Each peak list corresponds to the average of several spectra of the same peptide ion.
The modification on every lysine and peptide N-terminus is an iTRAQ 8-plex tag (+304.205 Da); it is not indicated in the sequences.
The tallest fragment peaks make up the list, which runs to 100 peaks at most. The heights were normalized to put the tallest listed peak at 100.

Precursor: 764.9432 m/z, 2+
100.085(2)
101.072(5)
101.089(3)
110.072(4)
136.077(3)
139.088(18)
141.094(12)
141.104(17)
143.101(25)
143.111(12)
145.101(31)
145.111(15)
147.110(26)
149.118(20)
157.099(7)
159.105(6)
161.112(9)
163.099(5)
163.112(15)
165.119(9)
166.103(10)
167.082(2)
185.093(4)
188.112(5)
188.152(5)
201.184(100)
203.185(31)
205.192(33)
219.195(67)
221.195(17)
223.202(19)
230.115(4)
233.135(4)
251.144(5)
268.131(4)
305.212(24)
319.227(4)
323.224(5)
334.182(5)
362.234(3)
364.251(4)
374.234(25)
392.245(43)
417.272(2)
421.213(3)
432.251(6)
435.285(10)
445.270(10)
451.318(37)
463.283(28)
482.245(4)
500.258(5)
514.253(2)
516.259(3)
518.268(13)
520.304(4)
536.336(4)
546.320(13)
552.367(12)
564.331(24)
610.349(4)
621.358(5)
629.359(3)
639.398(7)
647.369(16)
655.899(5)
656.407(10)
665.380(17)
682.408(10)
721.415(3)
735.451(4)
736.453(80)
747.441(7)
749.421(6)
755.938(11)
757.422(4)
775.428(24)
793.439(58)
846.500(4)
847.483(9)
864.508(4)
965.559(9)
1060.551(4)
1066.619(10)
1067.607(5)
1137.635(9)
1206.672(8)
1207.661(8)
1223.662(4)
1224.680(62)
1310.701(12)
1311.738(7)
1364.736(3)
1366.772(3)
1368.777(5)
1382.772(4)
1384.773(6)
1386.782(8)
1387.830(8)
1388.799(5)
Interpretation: SATTQPSTK
Chance of being right: 99%
Modifications: only the fixed ones
Molecular formula: C51[13C]14H113N17[15N]2O22
Matched intensity: 36%
Protein match: Periplasmic trehalase (treA, P13482)
Protein's organism: Escherichia coli
Fragment matches: immonium Q = 101.072, whole tag = 305.212, a1 = 364.251, b1 = 392.245, a2 = 435.285, b2-H2O = 445.270, y1 = 451.318, b2 = 463.283, a3 = 536.336, b3-H2O = 546.320, y2 = 552.367, b3 = 564.331, y3 = 639.398, b4-H2O = 647.369, b4 = 665.380, y4 = 736.453, precursor-H2O++ = 755.938, b5-H2O = 775.428, b5 = 793.439, y5-H2O = 846.500, y5-NH3 = 847.483, y5 = 864.508, y6 = 965.559, b8-H2O = 1060.551, y7 = 1066.619, y7 13C = 1067.607, y8 = 1137.635

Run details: Species of origin: Escherichia coli. Fragmented using HCD.